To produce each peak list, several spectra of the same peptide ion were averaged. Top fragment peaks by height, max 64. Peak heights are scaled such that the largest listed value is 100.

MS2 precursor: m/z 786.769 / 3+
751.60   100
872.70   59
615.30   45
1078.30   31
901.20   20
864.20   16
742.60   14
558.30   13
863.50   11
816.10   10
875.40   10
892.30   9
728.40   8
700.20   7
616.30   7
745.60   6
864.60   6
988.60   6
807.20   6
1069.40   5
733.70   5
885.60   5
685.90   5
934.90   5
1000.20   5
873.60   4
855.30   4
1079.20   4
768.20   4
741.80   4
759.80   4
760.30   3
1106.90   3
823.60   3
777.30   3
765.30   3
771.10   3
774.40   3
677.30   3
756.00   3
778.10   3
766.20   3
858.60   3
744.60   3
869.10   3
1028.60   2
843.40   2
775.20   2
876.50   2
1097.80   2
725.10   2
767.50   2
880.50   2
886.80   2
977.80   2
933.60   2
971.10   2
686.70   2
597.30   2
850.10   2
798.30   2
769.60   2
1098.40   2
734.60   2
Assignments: y6 558.30, y7-H2O 597.30, y7 615.30, y7+i 616.30, y8 728.40, b14^2 742.60, b15^2 816.10, b16-H2O^2 863.50, b16^2 872.70, y9 875.40, y9+i 876.50, b17-H2O^2 or b17-NH3^2 892.30, b17^2 901.20, y10 988.60, b21^2 1078.30
Leading candidate: AGLQNTNRPLASFLFLGPTGVGK, probability 90%
Modifications: none; Share of listed intensity explained: 48%; Bond coverage: 6 of 22; Protein: Heat shock protein 78, mitochondrial (hsp78, O74402); Position in protein: 523-545

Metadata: This one is from Schizosaccharomyces pombe. Method used for fragmentation: CID. Fragment m/z values are accurate only to about 0.5.